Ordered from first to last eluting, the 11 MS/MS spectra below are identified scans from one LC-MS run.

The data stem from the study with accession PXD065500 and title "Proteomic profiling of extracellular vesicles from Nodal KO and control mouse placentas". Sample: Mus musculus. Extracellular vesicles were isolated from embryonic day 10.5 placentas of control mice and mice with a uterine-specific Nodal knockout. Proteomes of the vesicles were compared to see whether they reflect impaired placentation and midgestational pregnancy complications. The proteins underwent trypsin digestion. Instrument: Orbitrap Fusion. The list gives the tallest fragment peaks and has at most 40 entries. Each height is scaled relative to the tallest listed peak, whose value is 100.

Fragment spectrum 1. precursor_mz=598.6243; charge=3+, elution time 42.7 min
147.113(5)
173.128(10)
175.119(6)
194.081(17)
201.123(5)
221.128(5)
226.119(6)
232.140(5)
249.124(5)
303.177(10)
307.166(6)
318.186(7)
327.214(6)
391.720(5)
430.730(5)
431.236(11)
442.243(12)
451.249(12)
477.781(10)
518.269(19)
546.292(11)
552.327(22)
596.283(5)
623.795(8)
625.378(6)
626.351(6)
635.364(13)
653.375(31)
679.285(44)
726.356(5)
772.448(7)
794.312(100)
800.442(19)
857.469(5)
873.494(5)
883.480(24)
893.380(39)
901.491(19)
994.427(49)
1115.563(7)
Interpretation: ARVPQTFTVDC[+58.0055]SQAGR (confidence 90%)
Ions assigned:
173.13	internal TV-CO
175.12	y1
201.12	internal TV
221.13	internal TF-CO
226.12	internal PQ
232.14	y2
249.12	internal TF
303.18	y3
318.19	b6-H2O^2+
327.21	b3
391.72	b7-H2O^2+
431.24	y4
442.24	b8-H2O^2+
451.25	b8^2+
518.27	y5
552.33	b5
625.38	a6
635.36	b6-H2O
653.38	b6
679.29	y6
772.45	a7
794.31	y7
800.44	b7
873.49	a8
883.48	b8-H2O
893.38	y8
901.49	b8
994.43	y9

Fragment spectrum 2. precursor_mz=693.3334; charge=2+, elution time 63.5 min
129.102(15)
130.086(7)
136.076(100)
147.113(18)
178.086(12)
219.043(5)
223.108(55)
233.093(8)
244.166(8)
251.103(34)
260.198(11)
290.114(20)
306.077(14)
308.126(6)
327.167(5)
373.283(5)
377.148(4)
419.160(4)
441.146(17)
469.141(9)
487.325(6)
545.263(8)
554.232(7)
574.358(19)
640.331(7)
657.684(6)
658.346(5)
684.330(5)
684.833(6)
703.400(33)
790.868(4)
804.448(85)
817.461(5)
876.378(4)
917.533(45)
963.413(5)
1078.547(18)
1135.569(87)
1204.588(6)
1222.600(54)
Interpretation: YSGC[+58.0055]LTESNLIK (confidence 90%)
Ions assigned:
129.10	y1-H2O
130.09	y1-NH3
136.08	imm. Y
147.11	y1
219.04	internal GC[+58.0055]
223.11	a2
233.09	b2-H2O
251.10	b2
260.20	y2
290.11	b3-H2O
306.08	internal SGC[+58.0055]
308.13	b3
373.28	y3
419.16	internal SGC[+58.0055]L
441.15	a4
469.14	b4
487.33	y4
574.36	y5
684.33	precursor-H2O^2+
684.83	precursor-H2O^2+ isotope
703.40	y6
804.45	y7
917.53	y8
1078.55	y9
1135.57	y10
1204.59	y11-H2O
1222.60	y11

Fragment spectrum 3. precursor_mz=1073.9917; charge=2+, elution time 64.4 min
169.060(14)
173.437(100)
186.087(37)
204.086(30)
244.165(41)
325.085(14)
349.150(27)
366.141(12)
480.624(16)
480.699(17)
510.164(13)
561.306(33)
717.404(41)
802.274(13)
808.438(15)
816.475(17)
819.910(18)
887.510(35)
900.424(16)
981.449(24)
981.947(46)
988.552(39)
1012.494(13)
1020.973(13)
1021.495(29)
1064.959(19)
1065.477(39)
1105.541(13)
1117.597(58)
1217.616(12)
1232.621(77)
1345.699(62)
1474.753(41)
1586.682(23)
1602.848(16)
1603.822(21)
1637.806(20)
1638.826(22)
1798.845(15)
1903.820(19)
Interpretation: GQYC[+58.0055]YELDETAVRPGYPK (confidence 90%)
Ions assigned:
169.06	b2-NH3
186.09	b2
244.17	y2
325.09	internal YC[+58.0055]
349.15	b3
510.16	b4
561.31	y5
717.40	y6
802.27	b6
816.48	y7
887.51	y8
981.45	y16^2+
981.95	y16^2+ isotope
988.55	y9
1065.48	precursor-NH3^2+
1117.60	y10
1232.62	y11
1345.70	y12
1474.75	y13
1586.68	b13
1637.81	y14
1638.83	y14 isotope
1798.85	y15
1903.82	b16

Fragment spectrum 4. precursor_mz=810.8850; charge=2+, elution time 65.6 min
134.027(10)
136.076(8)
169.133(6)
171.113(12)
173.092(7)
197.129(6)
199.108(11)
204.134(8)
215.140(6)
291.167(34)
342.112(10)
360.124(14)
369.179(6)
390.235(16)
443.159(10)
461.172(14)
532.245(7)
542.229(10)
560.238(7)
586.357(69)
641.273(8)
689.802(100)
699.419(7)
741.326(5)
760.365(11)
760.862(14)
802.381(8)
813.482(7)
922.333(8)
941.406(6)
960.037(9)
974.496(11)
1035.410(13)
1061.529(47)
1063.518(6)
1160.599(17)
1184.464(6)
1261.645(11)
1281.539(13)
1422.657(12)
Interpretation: TPC[+58.0055]TVSC[+58.0055]NIPVVSGK (confidence 90%)
Ions assigned:
169.13	internal PV-CO
171.11	a2
197.13	internal PV
199.11	b2
204.13	y2
291.17	y3
342.11	b3-H2O
360.12	b3
390.24	y4
443.16	b4-H2O
461.17	b4
532.25	a5
542.23	b5-H2O
560.24	b5
586.36	y6
760.37	y14^2+
760.86	y14^2+ isotope
813.48	y8
922.33	b8
974.50	y9
1035.41	b9
1061.53	y10
1160.60	y11
1261.65	y12
1422.66	y13

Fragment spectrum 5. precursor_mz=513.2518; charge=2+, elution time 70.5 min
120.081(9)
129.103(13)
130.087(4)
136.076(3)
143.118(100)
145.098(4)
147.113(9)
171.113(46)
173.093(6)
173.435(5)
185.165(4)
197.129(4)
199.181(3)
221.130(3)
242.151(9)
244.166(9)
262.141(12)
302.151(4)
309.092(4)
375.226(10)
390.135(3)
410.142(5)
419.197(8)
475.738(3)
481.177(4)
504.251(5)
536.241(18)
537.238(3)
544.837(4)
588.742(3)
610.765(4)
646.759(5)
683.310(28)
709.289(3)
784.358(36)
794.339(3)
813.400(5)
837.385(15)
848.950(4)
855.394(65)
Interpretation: GLATFC[+58.0055]LDK (confidence 90%)
Ions assigned:
120.08	imm. F
129.10	y1-H2O
130.09	y1-NH3
143.12	a2
145.10	internal AT-CO
147.11	y1
171.11	b2
173.09	internal AT
242.15	b3
262.14	y2
309.09	internal FC[+58.0055]
375.23	y3
390.14	internal C[+58.0055]LD
410.14	internal TFC[+58.0055]
419.20	y7-H2O^2+
475.74	y8-H2O^2+
481.18	internal ATFC[+58.0055]
504.25	precursor-H2O^2+
536.24	y4
537.24	y4 isotope
683.31	y5
784.36	y6
837.39	y7-H2O
855.39	y7

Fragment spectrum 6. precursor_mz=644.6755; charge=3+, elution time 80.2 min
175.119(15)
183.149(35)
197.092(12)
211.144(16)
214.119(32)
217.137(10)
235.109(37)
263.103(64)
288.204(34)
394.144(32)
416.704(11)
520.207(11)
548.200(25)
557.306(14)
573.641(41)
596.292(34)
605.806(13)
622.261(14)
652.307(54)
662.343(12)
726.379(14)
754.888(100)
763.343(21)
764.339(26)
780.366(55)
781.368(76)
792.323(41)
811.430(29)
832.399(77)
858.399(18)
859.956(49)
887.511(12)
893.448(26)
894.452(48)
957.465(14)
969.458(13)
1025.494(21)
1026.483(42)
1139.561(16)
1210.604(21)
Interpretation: VNPLGGAIALGHPLGC[+58.0055]TGAR (confidence 90%)
Ions assigned:
175.12	y1
183.15	internal PL-CO
197.09	b2-NH3
211.14	internal PL
214.12	b2
416.70	y8^2+
573.64	y18^3+
605.81	y12^2+
622.26	y6
662.34	y13^2+
726.38	y15^2+
754.89	y16^2+
811.43	y17^2+
832.40	y8
859.96	y18^2+
969.46	y9
1026.48	y10
1139.56	y11
1210.60	y12

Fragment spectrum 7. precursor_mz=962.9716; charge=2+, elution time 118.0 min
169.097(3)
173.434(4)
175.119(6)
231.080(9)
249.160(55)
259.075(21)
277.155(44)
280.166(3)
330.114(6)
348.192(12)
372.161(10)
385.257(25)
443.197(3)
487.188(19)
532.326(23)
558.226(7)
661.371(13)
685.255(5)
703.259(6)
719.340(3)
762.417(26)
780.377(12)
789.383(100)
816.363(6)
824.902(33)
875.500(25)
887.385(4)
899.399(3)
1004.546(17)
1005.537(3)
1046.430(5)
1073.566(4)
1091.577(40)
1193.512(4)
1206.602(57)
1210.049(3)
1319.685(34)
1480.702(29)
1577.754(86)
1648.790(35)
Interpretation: YIAPC[+58.0055]LDSELTEFPLR (confidence 90%)
Ions assigned:
169.10	internal AP
175.12	y1
231.08	internal PC[+58.0055]-CO
249.16	a2
259.08	internal PC[+58.0055]
277.16	b2
330.11	internal APC[+58.0055]
348.19	b3
372.16	internal PC[+58.0055]L
385.26	y3
443.20	internal IAPC[+58.0055]
487.19	internal PC[+58.0055]LD
532.33	y4
661.37	y5
703.26	internal PC[+58.0055]LDSE
719.34	b6
762.42	y6
780.38	y13-H2O^2+
789.38	y13^2+
816.36	b7-H2O
824.90	y14^2+
875.50	y7
1004.55	y8
1005.54	y8 isotope
1073.57	y9-H2O
1091.58	y9
1206.60	y10
1319.69	y11
1480.70	y12
1577.75	y13
1648.79	y14

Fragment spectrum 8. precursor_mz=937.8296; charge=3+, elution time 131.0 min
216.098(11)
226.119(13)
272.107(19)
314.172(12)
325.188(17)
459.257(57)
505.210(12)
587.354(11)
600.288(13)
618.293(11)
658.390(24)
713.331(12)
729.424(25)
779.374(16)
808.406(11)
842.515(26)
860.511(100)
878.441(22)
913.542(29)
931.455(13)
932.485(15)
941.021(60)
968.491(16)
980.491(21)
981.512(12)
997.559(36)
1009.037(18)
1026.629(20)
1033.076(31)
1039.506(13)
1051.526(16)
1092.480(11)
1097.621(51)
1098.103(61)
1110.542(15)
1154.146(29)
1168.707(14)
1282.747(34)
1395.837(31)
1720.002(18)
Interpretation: MSASQLEALC[+58.0055]PQVINAALALAAKPQSK (confidence 90%)
Ions assigned:
216.10	internal SQ
226.12	internal PQ
272.11	b3-H2O
314.17	internal LEA
325.19	internal PQV
459.26	y4
505.21	b5
587.35	y5
600.29	b6-H2O
618.29	b6
658.39	y6
729.42	y7
842.52	y8
860.51	y17^2+
913.54	y9
931.46	b9
941.02	y18^2+
997.56	y19^2+
1026.63	y10
1033.08	y20^2+
1092.48	b10
1154.15	y22^2+
1168.71	y12
1282.75	y13
1395.84	y14
1720.00	y17

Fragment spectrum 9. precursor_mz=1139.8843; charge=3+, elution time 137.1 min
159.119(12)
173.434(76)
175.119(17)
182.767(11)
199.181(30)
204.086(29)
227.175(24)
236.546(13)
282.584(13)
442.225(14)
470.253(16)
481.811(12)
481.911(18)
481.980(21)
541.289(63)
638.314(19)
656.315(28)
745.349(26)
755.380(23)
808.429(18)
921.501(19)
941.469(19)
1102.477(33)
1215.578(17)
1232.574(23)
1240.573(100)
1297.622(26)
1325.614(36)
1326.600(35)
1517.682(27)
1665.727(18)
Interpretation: ILAQDNLGLPNGLTFDAFSSQLC[+58.0055]WVDAGTHR (confidence 90%)
Ions assigned:
175.12	y1
199.18	a2
227.18	b2
470.25	y4
541.29	b5
638.31	b6-NH3
656.32	y6
755.38	y7
808.43	b8-NH3
921.50	b9-NH3
941.47	y8
1102.48	y9
1215.58	y10
1240.57	y22^2+
1325.61	y24^2+
1326.60	y11-NH3
1517.68	y13

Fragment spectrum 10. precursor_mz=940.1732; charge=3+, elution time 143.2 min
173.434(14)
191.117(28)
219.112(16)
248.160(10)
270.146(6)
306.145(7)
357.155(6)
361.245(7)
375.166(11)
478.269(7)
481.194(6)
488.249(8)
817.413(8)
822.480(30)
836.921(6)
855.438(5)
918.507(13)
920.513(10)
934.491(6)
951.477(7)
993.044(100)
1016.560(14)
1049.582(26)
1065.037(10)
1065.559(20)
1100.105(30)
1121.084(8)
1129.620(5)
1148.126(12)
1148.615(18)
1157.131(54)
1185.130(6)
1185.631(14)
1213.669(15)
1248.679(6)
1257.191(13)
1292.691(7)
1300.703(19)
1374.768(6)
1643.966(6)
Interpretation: AFSSLNTLPEDLRPIVPLFC[+58.0055]SVLTK (confidence 90%)
Ions assigned:
191.12	a2
219.11	b2
248.16	y2
306.15	b3
361.25	y3
375.17	b4-H2O
488.25	b5-H2O
817.41	b8-NH3
822.48	y14^2+
855.44	y7
934.49	precursor-NH3^3+
951.48	y8-NH3
993.04	y17^2+
1049.58	y18^2+
1065.56	y9
1100.11	y19^2+
1148.13	y20-H2O^2+
1148.62	y20-NH3^2+
1157.13	y20^2+
1213.67	y21^2+
1248.68	y22-NH3^2+
1257.19	y22^2+
1300.70	y23^2+
1374.77	y12
1643.97	y14

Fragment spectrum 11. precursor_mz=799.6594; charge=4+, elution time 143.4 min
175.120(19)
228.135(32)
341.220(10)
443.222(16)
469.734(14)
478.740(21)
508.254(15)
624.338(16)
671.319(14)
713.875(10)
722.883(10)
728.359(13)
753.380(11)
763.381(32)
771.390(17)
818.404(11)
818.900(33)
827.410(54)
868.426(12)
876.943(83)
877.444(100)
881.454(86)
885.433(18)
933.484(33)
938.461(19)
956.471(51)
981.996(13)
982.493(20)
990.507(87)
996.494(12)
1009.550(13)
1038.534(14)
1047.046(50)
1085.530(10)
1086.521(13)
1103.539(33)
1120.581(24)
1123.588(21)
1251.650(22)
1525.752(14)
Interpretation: EVKGDLENAFLNLVQC[+58.0055]IQNKPLYFADR (confidence 90%)
Ions assigned:
175.12	y1
228.14	internal LN
341.22	internal LNL
443.22	b8^2+
469.73	b9-H2O^2+
478.74	b9^2+
508.25	y4
624.34	b6-H2O
671.32	y5
753.38	b7-H2O
763.38	y12^2+
771.39	b7
818.40	y13-H2O^2+
818.90	y13-NH3^2+
827.41	y13^2+
876.94	y14^2+
877.44	y14^2+ isotope
881.45	y7
885.43	b8
933.48	y15^2+
938.46	b9-H2O
956.47	b9
982.00	y16-NH3^2+
982.49	y16-NH3^2+ isotope
990.51	y16^2+
1009.55	y8
1038.53	y17-NH3^2+
1047.05	y17^2+
1085.53	b10-H2O
1086.52	b10-NH3
1103.54	b10
1120.58	y18^2+
1123.59	y9
1251.65	y10
1525.75	y12